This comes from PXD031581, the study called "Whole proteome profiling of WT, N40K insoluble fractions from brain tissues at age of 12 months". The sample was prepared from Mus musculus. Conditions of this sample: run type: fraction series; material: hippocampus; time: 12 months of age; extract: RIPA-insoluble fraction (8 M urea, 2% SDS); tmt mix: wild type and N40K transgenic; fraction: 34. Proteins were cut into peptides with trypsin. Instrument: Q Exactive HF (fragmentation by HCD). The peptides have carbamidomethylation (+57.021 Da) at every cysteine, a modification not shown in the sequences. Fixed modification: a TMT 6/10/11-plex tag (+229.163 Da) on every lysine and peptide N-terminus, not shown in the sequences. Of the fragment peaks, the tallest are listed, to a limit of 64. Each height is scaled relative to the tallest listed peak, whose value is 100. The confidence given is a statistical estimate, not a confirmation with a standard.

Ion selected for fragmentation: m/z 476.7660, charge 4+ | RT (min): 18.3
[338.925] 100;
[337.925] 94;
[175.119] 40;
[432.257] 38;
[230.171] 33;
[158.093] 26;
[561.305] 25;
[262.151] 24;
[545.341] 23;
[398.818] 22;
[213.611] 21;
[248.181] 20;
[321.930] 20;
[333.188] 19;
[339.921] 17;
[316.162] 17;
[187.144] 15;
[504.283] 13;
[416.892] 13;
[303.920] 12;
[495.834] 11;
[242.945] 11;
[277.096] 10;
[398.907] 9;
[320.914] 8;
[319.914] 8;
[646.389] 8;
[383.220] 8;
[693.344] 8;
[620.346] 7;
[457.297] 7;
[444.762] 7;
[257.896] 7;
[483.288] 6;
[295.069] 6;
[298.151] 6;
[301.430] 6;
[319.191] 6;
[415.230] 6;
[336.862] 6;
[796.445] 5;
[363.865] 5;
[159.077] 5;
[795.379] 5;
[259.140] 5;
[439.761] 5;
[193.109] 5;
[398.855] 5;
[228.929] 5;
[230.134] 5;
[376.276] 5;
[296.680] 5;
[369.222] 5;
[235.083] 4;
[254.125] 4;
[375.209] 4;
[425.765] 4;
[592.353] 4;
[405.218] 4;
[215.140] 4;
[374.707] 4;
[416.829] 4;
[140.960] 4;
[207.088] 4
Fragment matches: y1+ (175.12); y3+ (333.19); y4+ (432.26); y5+ (545.34); y6+ (646.39); b3++ (319.19); b4++ (383.22); b5++ (439.76); b6++ (504.28); b7++ (561.31); y1-NH3+ (158.09); y2-NH3+ (259.14); y3-NH3+ (316.16); y4-NH3+ (415.23); b2-NH3+ (483.29); b3-NH3+ (620.35); b4-NH3++ (374.71); tag ion (230.17)
Proposed sequence: RNHQLENHTIVGTR
Est. probability: 99%
Alternatives: none
Mods: only the fixed ones
Bonds covered: 10 of 13
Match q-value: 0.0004
Protein match: Ankyrin repeat and sterile alpha motif domain-containing protein 1B (Anks1b, Q8BIZ1)
Protein positions: 677-690